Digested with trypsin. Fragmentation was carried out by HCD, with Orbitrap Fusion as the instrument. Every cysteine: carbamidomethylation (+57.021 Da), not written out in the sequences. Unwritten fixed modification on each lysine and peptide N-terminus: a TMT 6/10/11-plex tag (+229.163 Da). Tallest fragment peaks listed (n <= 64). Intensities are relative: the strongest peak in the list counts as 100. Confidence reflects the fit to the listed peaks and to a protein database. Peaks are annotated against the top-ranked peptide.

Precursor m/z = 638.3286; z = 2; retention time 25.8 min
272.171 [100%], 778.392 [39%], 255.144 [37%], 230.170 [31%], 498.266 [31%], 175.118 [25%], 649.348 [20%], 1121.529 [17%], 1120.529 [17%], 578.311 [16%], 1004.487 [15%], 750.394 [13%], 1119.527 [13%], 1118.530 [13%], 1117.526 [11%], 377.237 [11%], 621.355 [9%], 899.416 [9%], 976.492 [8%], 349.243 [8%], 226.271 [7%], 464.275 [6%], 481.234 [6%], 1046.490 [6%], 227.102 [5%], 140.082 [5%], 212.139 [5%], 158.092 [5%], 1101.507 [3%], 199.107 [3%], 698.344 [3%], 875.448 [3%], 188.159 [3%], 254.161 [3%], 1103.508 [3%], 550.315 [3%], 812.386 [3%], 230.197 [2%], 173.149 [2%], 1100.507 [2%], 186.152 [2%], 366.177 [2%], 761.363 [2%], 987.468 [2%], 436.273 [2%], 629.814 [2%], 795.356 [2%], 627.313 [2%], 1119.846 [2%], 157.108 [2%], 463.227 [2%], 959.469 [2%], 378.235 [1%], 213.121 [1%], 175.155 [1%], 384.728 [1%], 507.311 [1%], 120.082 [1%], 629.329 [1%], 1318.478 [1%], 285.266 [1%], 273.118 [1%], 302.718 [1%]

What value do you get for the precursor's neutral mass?
1274.643 Da, the result of (m/z minus 1.00728) times 2.

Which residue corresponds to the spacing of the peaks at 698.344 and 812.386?
Observed 114.042, residue mass 114.043, matched to asparagine (N).

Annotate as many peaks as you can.
Imm-F at 120.082 | y1-H2O at 157.108 | y1-NH3 at 158.092 | y1 at 175.118 | internal EP-CO at 199.107 | internal EP at 227.102 | whole tag at 230.170 | y2-H2O at 254.161 | y2-NH3 at 255.144 | y2 at 272.171 | internal SNA at 273.118 | a1 at 349.243 | b1 at 377.237 | a2 at 436.273 | y4-NH3 at 481.234 | y4 at 498.266 | a3 at 550.315 | b3 at 578.311 | a4 at 621.355 | y5 at 627.313 | prec-H2O++ at 629.329 | prec-NH3++ at 629.814 | b4 at 649.348 | y6 at 698.344 | a5 at 750.394 | b5-NH3 at 761.363 | b5 at 778.392 | y7-NH3 at 795.356 | y7 at 812.386 | b6 at 875.448 | y8 at 899.416 | a7 at 976.492 | b7-NH3 at 987.468 | b7 at 1004.487

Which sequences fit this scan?
FSNAEPEPR (prob. 0.99)

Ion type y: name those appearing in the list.
y1, y2, y4, y5, y6, y7 and y8.